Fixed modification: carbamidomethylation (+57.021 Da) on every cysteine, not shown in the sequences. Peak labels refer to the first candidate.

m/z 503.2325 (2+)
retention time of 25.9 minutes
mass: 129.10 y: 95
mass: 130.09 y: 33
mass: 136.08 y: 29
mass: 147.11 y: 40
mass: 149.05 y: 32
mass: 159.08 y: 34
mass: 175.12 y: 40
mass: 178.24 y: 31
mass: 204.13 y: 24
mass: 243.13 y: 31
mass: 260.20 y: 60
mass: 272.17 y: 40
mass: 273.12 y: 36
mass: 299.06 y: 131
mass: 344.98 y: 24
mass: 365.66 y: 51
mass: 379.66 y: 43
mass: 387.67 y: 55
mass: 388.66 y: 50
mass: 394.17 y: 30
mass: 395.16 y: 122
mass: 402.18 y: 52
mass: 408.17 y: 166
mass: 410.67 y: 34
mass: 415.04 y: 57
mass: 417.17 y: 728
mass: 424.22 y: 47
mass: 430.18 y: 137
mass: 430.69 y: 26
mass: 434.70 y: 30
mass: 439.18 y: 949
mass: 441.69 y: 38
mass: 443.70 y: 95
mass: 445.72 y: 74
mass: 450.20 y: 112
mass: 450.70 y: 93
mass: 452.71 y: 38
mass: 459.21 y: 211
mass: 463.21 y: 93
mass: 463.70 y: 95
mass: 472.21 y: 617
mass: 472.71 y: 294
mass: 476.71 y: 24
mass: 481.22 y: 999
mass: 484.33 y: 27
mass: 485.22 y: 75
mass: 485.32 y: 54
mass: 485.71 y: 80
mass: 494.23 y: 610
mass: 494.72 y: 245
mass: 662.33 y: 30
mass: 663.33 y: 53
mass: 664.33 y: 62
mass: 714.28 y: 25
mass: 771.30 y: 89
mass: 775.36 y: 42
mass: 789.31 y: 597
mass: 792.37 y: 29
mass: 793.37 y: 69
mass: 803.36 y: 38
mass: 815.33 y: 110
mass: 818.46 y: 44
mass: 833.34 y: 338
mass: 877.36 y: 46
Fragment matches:
m/z 147.11: y1 +K
m/z 204.13: y2 +G
m/z 424.22: y4 +GY
m/z 803.36: y7 +IVE[+37.9469]
m/z 402.18: y7(2+)
m/z 452.71: y8(2+) +T
m/z 129.10: y1-H2O
m/z 130.09: y1-NH3
m/z 443.70: y8-H2O(2+)
m/z 494.23: parent-H2O(2+)
m/z 494.72: parent-NH3(2+)
m/z 136.08: imm Y
Candidates, best first:
1. TTIVEGYGK, carrying a calcium ion in place of two protons (+37.947 Da) at an undetermined site [low, 40%]
2. anything else [low, 60%]

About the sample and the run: The analysed material came from Moorella thermoacetica ATCC 39073. Sample conditions: strain: ATCC 39073. The digestion used trypsin. Instrument: Orbitrap Fusion Lumos; fragmentation: HCD.